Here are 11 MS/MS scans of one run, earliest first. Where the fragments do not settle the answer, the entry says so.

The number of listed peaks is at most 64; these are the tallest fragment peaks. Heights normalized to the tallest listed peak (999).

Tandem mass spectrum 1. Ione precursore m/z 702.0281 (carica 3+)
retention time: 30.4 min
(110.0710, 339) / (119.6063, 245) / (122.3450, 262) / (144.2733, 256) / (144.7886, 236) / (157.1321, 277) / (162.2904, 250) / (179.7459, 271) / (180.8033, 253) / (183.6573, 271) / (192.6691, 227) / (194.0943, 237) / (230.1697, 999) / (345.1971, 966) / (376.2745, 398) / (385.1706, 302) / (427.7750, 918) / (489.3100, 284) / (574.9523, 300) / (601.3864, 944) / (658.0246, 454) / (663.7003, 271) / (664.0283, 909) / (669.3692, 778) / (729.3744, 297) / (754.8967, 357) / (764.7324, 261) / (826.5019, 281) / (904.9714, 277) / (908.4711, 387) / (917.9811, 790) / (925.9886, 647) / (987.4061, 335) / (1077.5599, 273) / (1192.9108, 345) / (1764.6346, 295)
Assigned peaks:
mz,ion
376.2745,y1
601.3864,y3
427.7750,y5 2+
345.1971,b1
669.3692,precursor-H3PO4 3+
110.0710,imm H
230.1697,whole tag
Ranked matches:
1. (tmt)-DHSSSRPSS(ph)PRPQK(tmt) | tentative
2. (tmt)-DHS(ph)SSRPSSPRPQK(tmt) | doubtful
3. (tmt)-DHSSS(ph)RPSSPRPQK(tmt) | doubtful
4. (tmt)-DHSS(ph)SRPSSPRPQK(tmt) | doubtful
From protein: BTB/POZ domain-containing protein 10 (BTBD10, Q9BSF8)

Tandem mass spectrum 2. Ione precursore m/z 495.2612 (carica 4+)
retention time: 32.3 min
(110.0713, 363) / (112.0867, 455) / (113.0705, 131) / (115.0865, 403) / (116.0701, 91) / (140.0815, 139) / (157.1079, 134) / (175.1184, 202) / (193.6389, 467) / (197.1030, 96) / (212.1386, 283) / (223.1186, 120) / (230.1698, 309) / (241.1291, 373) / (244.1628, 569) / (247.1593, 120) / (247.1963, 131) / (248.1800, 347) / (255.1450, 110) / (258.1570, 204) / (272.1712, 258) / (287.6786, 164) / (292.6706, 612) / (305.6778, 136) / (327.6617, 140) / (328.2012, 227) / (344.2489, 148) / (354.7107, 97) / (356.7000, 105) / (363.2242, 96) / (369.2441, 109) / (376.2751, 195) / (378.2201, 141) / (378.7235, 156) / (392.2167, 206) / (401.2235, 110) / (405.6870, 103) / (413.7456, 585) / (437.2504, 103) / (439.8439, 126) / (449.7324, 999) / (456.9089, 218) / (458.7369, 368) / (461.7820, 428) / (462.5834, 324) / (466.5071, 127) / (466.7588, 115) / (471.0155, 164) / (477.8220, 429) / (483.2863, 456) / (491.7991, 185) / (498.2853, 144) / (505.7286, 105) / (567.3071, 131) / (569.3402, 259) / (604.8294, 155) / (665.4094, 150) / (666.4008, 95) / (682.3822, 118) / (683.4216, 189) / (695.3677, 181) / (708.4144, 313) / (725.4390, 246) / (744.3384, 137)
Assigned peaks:
mz,ion
175.1184,y1
272.1712,y2
725.4390,y6
363.2242,y6 2+
491.7991,y8 2+
328.2012,y8 3+
193.6389,b1 2+
258.1570,b2 2+
405.6870,b5 2+
157.1079,y1-H2O
255.1450,y2-NH3
708.4144,y6-NH3
354.7107,y6-NH3 2+
483.2863,y8-NH3 2+
604.8294,y11-NH3 2+
498.2853,b2-NH3
292.6706,b3-H3PO4 2+
356.7000,b5-H3PO4 2+
392.2167,b6-H3PO4 2+
449.7324,b7-H3PO4 2+
112.0867,imm R-NH3
230.1698,whole tag
Ranked matches:
1. (tmt)-RES(ph)AGADTRPTVRPR | confident
Formula: C75[13C]4H138N28[15N]O28P
From protein: NADH dehydrogenase [ubiquinone] iron-sulfur protein 3, mitochondrial (NDUFS3, O75489)
Stretches of unproven order: S3-G5, A6-D7, T8-R9, P10-R13

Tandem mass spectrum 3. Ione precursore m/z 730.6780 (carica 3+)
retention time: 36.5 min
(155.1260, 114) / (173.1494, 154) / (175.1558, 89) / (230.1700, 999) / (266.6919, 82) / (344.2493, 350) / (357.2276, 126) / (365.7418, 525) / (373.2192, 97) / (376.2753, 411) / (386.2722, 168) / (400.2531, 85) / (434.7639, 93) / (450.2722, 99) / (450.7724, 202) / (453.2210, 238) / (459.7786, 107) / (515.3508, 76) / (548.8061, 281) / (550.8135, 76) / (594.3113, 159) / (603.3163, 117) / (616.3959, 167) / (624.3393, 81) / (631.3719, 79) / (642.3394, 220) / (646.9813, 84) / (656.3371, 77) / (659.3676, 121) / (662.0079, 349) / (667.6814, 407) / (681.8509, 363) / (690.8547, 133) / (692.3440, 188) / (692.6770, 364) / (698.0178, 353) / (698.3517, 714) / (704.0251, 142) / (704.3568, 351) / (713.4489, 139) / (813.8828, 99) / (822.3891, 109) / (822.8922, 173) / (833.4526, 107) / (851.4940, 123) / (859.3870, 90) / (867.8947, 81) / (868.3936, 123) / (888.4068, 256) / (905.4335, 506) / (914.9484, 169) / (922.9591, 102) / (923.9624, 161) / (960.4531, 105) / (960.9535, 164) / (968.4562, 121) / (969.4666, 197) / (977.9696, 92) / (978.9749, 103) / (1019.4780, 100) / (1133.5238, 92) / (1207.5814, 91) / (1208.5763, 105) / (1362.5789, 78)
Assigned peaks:
mz,ion
376.2753,y1
266.6919,y2 2+
365.7418,y4 2+
386.2722,b1
659.3676,b4
905.4335,b6
453.2210,b6 2+
1019.4780,b7
1133.5238,b8
515.3508,y2-NH3
616.3959,y3-NH3
713.4489,y4-NH3
357.2276,y4-NH3 2+
400.2531,y5-H3PO4 2+
594.3113,y8-H3PO4 2+
642.3394,b4-NH3
888.4068,b6-NH3
1362.5789,b10-H3PO4
631.3719,a4
698.0178,precursor-H3PO4 3+
230.1700,whole tag
698.3517,precursor-H3PO4 3+ iso1
Ranked matches:
1. (tmt)-RGSEMDNNC(cam)S(ph)PTRK(tmt) | confident
Formula: C78[13C]8H147N26[15N]2O32PS2
From protein: Methyl-CpG-binding domain protein 4 (MBD4, O95243)
Stretches of unproven order: G2-E4, M5-D6, C9-S10, P11-T12

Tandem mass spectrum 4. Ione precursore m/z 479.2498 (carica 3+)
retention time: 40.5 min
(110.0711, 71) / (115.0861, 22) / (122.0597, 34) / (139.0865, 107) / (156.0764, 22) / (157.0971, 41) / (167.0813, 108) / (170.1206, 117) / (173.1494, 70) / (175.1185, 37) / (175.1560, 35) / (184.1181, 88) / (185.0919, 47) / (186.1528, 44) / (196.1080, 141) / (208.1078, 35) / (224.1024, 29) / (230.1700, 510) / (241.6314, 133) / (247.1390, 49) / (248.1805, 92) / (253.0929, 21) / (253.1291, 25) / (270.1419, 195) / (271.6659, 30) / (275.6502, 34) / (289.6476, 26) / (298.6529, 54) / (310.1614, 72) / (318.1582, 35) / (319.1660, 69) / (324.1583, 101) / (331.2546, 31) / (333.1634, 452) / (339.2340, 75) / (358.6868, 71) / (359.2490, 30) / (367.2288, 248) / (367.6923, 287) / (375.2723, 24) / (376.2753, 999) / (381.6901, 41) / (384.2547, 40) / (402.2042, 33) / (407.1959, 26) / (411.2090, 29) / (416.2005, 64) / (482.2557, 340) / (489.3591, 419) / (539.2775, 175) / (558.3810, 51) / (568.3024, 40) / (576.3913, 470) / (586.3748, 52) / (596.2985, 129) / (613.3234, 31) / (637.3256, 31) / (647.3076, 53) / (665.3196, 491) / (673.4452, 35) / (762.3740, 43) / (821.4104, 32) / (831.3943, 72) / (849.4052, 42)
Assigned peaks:
mz,ion
376.2753,y1
489.3591,y2
576.3913,y3
673.4452,y4
367.2288,b1
184.1181,b1 2+
482.2557,b2
241.6314,b2 2+
539.2775,b3
270.1419,b3 2+
596.2985,b4
298.6529,b4 2+
359.2490,y1-NH3
558.3810,y3-H2O
289.6476,b4-H2O 2+
665.3196,b5-H3PO4
333.1634,b5-H3PO4 2+
762.3740,b6-H3PO4
381.6901,b6-H3PO4 2+
849.4052,b7-H3PO4
339.2340,a1
568.3024,a4
157.0971,internal PS-CO
167.0813,internal PS-H2O
185.0919,internal PS
110.0711,imm H
230.1700,whole tag
Ranked matches:
1. (tmt)-HDGGS(ph)PSIK(tmt) | confident
Formula: C53[13C]8H101N14[15N]2O21P
From protein: Mediator of RNA polymerase II transcription subunit 1 (MED1, Q15648)
Stretches of unproven order: none

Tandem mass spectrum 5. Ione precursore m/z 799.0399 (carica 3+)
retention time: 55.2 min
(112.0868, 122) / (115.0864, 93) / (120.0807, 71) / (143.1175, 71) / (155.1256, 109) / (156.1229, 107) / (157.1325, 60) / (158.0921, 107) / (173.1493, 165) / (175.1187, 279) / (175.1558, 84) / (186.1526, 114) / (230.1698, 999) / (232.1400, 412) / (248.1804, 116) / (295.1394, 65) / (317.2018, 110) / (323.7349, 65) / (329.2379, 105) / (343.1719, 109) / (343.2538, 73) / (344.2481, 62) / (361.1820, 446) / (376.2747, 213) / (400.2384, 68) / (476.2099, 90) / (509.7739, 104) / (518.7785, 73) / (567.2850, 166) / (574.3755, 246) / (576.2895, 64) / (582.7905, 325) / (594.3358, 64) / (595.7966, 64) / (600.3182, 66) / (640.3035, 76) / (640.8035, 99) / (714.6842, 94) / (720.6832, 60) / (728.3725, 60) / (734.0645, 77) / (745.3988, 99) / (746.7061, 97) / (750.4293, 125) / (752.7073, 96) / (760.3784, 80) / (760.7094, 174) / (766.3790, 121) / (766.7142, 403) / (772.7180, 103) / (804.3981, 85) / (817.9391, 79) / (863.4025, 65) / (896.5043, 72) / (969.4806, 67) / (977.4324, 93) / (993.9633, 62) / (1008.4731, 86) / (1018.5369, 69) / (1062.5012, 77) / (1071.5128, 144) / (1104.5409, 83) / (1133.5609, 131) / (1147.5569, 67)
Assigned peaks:
mz,ion
175.1187,y1
232.1400,y2
361.1820,y3
476.2099,y4
582.7905,y10 2+
640.3035,y11 2+
317.2018,b1
158.0921,y1-NH3
343.1719,y3-H2O
863.4025,y7-NH3
1147.5569,y10-NH3
1018.5369,b5-H3PO4
509.7739,b5-H3PO4 2+
1133.5609,b6-H3PO4
567.2850,b6-H3PO4 2+
595.7966,b7-H3PO4 2+
766.3790,precursor-H3PO4 3+
112.0868,imm R-NH3
120.0807,imm F
230.1698,whole tag
640.8035,y11 2+ iso1
Ranked matches:
1. (tmt)-SK(tmt)S(ph)C(cam)DDGLNTFRDEGR | fairly confident
2. (tmt)-S(ph)K(tmt)SC(cam)DDGLNTFRDEGR | doubtful
Formula: C89[13C]8H158N27[15N]2O37PS
From protein: Rho GTPase-activating protein 23 (ARHGAP23, Q9P227)
Stretches of unproven order: K2-D5, G7-R12

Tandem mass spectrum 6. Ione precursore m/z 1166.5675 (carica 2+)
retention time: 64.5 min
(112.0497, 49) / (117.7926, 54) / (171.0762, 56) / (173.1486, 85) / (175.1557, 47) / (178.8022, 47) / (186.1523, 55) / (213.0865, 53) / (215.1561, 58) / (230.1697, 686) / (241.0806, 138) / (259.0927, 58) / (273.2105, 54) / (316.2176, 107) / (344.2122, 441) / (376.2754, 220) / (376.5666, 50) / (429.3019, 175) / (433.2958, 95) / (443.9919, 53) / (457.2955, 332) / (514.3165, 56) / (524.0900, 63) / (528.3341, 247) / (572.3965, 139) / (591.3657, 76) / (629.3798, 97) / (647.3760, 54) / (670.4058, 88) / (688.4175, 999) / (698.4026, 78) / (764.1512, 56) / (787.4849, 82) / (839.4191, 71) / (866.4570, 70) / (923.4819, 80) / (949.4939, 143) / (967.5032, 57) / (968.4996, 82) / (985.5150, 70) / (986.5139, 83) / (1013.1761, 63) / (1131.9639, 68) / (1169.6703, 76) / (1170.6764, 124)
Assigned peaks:
mz,ion
376.2754,y1
433.2958,y2
591.3657,y4
688.4175,y5
787.4849,y6
1169.6703,y10
344.2122,b1
457.2955,b2
528.3341,b3
629.3798,b4
670.4058,y5-H2O
698.4026,b5-H3PO4
316.2176,a1
429.3019,a2
230.1697,whole tag
Ranked matches:
1. (tmt)-NLATS(ph)ADT(ph)PPSTVPGTGK(tmt) | doubtful
2. (tmt)-NLATSADT(ph)PPST(ph)VPGTGK(tmt) | doubtful
3. (tmt)-NLATS(ph)ADTPPST(ph)VPGTGK(tmt) | doubtful
4. (tmt)-NLATSADT(ph)PPS(ph)TVPGTGK(tmt) | doubtful
From protein: Serine/threonine-protein kinase SMG1 (SMG1, Q96Q15)

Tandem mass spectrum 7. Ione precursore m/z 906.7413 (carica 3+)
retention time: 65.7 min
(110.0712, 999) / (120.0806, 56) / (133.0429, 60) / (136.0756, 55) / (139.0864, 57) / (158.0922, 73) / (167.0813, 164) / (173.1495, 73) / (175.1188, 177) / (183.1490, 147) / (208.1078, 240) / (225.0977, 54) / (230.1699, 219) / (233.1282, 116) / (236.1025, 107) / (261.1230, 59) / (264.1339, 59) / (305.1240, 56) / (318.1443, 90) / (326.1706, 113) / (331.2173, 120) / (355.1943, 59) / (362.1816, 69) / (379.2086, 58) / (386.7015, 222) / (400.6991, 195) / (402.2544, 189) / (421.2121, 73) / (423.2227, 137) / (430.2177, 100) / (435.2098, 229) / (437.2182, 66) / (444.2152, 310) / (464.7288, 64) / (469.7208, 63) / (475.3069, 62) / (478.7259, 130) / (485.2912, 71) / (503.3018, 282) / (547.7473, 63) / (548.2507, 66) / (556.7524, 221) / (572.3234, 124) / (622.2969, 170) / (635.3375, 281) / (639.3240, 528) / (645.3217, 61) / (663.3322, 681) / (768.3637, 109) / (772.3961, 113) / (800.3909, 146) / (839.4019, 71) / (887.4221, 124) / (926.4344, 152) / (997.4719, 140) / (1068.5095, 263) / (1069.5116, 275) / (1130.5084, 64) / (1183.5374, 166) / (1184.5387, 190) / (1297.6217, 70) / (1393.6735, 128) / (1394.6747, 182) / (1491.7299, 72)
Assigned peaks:
mz,ion
175.1188,y1
379.2086,y3
639.3240,y5
768.3637,y6
839.4019,y7
926.4344,y8
997.4719,y9
1068.5095,y10
1183.5374,y11
1393.6735,y13
331.2173,b1
402.2544,b2
503.3018,b3
663.3322,b4
800.3909,b5
400.6991,b5 2+
887.4221,b6
444.2152,b6 2+
158.0922,y1-NH3
362.1816,y3-NH3
622.2969,y5-NH3
485.2912,b3-H2O
645.3217,b4-H2O
435.2098,b6-H2O 2+
478.7259,b7-H3PO4 2+
1130.5084,b9-H3PO4
475.3069,a3
635.3375,a4
772.3961,a5
225.0977,internal HS
233.1282,internal PY-CO
261.1230,internal PY
318.1443,internal PYG
326.1706,internal PID
423.2227,internal PPID
110.0712,imm H
120.0806,imm F
133.0429,imm C(cam)
136.0756,imm Y
230.1699,whole tag
1069.5116,y10 iso1
1184.5387,y11 iso1
1394.6747,y13 iso1
Ranked matches:
1. (tmt)-TATC(cam)HSS(ph)SSPPIDAASAEPYGFR | leaning
2. (tmt)-TATC(cam)HSSSS(ph)PPIDAASAEPYGFR | doubtful
3. (tmt)-TATC(cam)HSSS(ph)SPPIDAASAEPYGFR | doubtful
From protein: Microtubule-associated protein 1B (MAP1B, P46821)

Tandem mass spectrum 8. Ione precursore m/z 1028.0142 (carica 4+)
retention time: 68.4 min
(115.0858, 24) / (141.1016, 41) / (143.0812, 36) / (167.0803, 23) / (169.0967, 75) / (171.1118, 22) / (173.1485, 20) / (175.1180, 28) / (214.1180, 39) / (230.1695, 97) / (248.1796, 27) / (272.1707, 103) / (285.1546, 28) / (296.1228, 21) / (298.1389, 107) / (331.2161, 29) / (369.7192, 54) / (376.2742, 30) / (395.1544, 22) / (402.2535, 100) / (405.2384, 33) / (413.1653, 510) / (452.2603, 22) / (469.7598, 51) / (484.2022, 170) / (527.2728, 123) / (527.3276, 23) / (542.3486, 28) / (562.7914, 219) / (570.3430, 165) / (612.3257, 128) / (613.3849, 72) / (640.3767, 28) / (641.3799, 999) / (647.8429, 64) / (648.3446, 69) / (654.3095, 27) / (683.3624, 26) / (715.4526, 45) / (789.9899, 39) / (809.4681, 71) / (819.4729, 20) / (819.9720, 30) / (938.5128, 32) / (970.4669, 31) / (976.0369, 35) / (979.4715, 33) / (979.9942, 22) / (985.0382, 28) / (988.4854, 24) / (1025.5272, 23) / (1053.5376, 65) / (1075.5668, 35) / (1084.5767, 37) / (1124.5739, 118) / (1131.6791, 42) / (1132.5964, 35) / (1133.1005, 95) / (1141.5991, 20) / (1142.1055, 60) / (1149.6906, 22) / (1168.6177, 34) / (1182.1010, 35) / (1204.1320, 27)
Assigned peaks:
mz,ion
1132.5964,y7
331.2161,b1
402.2535,b2
570.3430,b4
641.3799,b5
809.4681,b7
938.5128,b8
1053.5376,b9
1124.5739,b10
452.2603,y4-H3PO4
1131.6791,y8-H3PO4
542.3486,a4
613.3849,a5
214.1180,internal AAA
285.1546,internal AAAA
298.1389,internal PAE
413.1653,internal PAED
484.2022,internal PAEDA
230.1695,whole tag
Ranked matches:
1. (tmt)-TAPAAPAEDAVAAAAAAPSEPSEPSRPS(ph)PQPK(tmt)PRT(ph)P | doubtful
2. (tmt)-TAPAAPAEDAVAAAAAAPS(ph)EPSEPSRPSPQPK(tmt)PRT(ph)P | doubtful
3. (tmt)-TAPAAPAEDAVAAAAAAPS(ph)EPSEPSRPS(ph)PQPK(tmt)PRTP | doubtful
4. (tmt)-TAPAAPAEDAVAAAAAAPSEPSEPS(ph)RPSPQPK(tmt)PRT(ph)P | doubtful

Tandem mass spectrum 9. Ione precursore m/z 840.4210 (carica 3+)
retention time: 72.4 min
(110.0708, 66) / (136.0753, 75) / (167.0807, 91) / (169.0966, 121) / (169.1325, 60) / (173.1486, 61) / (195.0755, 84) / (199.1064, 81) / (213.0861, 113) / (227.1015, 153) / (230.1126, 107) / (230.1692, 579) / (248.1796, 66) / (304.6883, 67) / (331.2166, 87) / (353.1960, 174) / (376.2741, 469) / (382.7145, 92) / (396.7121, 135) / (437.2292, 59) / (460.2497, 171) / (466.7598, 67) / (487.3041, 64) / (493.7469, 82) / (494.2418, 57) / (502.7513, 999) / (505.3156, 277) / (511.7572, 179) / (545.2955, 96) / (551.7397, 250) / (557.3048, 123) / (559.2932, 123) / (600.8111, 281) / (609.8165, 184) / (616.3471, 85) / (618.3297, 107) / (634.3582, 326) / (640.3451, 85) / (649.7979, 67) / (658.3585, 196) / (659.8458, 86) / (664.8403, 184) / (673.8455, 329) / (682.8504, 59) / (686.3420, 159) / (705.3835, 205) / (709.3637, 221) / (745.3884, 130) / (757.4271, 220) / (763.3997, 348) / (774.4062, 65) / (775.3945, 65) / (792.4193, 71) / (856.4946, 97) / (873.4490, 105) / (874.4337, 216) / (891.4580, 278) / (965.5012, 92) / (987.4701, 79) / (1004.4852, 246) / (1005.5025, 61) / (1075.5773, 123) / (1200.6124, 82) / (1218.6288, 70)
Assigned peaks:
mz,ion
376.2741,y1
505.3156,y2
634.3582,y3
763.3997,y4
891.4580,y5
1075.5773,y7
551.7397,b7 2+
487.3041,y2-H2O
616.3471,y3-H2O
745.3884,y4-H2O
873.4490,y5-H2O
874.4337,y5-NH3
437.2292,y5-H2O 2+
705.3835,b4-H3PO4
353.1960,b4-H3PO4 2+
792.4193,b5-H3PO4
396.7121,b5-H3PO4 2+
502.7513,b7-H3PO4 2+
559.2932,b8-H3PO4 2+
1218.6288,b9-H3PO4
609.8165,b9-H3PO4 2+
649.7979,b9-H2O 2+
673.8455,b10-H3PO4 2+
709.3637,b11-H3PO4 2+
213.0861,internal PD
230.1126,internal TQ
136.0753,imm Y
230.1692,whole tag
Ranked matches:
1. (tmt)-RSYS(ph)SPDITQAIQEEEK(tmt) | leaning
2. (tmt)-RS(ph)YSSPDITQAIQEEEK(tmt) | doubtful
3. (tmt)-RSYSS(ph)PDITQAIQEEEK(tmt) | doubtful
From protein: Ubiquitin carboxyl-terminal hydrolase 8 (USP8, P40818)

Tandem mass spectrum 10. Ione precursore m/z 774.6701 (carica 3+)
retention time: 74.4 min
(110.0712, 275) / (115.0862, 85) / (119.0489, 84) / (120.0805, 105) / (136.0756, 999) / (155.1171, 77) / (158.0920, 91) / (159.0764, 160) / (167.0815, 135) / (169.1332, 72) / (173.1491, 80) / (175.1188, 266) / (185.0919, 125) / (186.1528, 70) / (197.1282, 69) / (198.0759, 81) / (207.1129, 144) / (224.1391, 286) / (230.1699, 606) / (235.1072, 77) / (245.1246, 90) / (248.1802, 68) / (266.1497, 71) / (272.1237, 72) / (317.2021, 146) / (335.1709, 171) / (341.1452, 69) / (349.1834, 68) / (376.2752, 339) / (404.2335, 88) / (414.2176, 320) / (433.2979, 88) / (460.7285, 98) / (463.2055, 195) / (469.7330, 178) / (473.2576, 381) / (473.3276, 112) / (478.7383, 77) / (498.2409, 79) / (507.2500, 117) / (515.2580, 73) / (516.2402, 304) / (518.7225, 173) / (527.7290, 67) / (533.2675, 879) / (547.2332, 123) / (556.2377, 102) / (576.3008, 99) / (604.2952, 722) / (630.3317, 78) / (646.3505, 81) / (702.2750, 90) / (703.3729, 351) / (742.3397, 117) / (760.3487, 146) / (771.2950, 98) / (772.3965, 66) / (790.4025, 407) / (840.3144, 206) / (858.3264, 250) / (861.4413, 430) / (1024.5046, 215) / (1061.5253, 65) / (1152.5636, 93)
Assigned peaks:
mz,ion
175.1188,y1
349.1834,y3
533.2675,y5
646.3505,y6
703.3729,y7
790.4025,y8
861.4413,y9
1024.5046,y10
1152.5636,y12
317.2021,b1
404.2335,b2
702.2750,b4
158.0920,y1-NH3
245.1246,y2-NH3
515.2580,y5-H2O
516.2402,y5-NH3
772.3965,y8-H2O
473.2576,b3-H3PO4
604.2952,b4-H3PO4
771.2950,b5-H3PO4
858.3264,b6-H3PO4
159.0764,internal TG
167.0815,internal PS-H2O
185.0919,internal PS
207.1129,internal AY-CO
235.1072,internal AY
272.1237,internal PSS
136.0756,imm Y
230.1699,whole tag
Ranked matches:
1. (tmt)-SSS(ph)MS(ph)SLTGAYASGIPSSSR | tentative
2. (tmt)-SSS(ph)MSS(ph)LTGAYASGIPSSSR | doubtful
3. (tmt)-SSS(ph)MSSLT(ph)GAYASGIPSSSR | doubtful
From protein: Nuclear envelope pore membrane protein POM 121 (POM121, Q96HA1)

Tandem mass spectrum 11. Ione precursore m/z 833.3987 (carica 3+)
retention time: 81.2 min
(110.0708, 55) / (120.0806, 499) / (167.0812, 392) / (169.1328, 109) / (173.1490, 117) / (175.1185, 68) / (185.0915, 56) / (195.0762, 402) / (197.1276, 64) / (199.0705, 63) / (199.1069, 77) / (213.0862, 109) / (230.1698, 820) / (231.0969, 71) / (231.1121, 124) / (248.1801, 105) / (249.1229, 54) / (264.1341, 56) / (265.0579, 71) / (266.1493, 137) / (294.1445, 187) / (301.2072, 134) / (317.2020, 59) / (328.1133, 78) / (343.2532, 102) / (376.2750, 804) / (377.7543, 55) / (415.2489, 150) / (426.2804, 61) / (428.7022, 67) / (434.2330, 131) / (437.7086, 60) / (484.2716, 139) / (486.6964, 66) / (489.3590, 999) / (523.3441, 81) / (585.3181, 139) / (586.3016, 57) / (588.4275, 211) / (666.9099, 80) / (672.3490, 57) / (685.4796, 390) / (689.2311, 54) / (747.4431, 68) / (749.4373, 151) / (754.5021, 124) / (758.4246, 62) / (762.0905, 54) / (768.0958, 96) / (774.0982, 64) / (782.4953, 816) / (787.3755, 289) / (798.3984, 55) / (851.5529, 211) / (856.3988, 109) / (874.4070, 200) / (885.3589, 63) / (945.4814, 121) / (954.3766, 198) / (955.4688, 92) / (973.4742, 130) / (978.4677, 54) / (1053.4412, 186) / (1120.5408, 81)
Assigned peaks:
mz,ion
376.2750,y1
489.3590,y2
588.4275,y3
685.4796,y4
301.2072,b1
415.2489,b2
885.3589,b6
754.5021,y5-H3PO4
377.7543,y5-H3PO4 2+
851.5529,y6-H3PO4
426.2804,y6-H3PO4 2+
484.2716,b3-H3PO4
585.3181,b4-H3PO4
672.3490,b5-H3PO4
787.3755,b6-H3PO4
874.4070,b7-H3PO4
954.3766,b7-H2O
973.4742,b8-H3PO4
1053.4412,b8-H2O
1120.5408,b9-H3PO4
169.1328,internal PV-CO
197.1276,internal PV
199.1069,internal TP
213.0862,internal TE-H2O
231.0969,internal TE
231.1121,internal FT-H2O
249.1229,internal FT
265.0579,internal PS(ph)
120.0806,imm F
230.1698,whole tag
Ranked matches:
1. (tmt)-ANS(ph)TSDSVFTETPS(ph)PVLK(tmt) | leaning
2. (tmt)-ANSTS(ph)DSVFTETPS(ph)PVLK(tmt) | doubtful
3. (tmt)-ANST(ph)SDSVFTETPS(ph)PVLK(tmt) | doubtful
From protein: Cdc42 effector protein 3 (CDC42EP3, Q9UKI2)

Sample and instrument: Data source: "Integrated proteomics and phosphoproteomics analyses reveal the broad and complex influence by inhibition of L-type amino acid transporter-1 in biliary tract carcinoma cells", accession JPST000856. Organism: Homo sapiens. Experimental condition: strain: HuCCT1; material: biliary tract cancer cells; extract: IMAC phosphopeptide enrichment. Proteins were subjected to digestion with trypsin. Instrument of acquisition: Q Exactive.